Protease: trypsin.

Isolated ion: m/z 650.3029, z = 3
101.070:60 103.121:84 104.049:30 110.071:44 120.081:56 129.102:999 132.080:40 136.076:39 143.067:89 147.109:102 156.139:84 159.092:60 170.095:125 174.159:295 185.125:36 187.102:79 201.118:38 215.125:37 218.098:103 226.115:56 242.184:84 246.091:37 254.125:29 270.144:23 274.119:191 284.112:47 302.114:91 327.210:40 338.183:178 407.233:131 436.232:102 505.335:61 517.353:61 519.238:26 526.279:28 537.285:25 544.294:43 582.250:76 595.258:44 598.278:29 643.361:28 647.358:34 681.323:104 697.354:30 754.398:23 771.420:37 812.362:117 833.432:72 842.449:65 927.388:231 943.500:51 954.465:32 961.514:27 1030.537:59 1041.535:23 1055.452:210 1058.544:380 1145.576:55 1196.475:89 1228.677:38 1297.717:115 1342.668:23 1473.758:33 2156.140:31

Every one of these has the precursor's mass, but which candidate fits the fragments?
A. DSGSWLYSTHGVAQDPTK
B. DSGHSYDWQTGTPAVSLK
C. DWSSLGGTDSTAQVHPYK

C
The counts of b and y ions that match are 0 for A, 0 for B and 10 for C.

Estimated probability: 99%
Peak assignments: 101.070 = Q immonium | 110.071 = H immonium | 129.102 = y1-H2O | 136.076 = Y immonium | 159.092 = W immonium | 274.119 = a2 | 302.114 = b2 | 407.233 = y3 | 526.279 = y4-H2O | 544.294 = y4 | 643.361 = y5 | 754.398 = y6-NH3 | 771.420 = y6 | 842.449 = y7 | 943.500 = y8 | 1030.537 = y9 | 1145.576 = y10 | 1342.668 = y13-H2O | 1473.758 = y14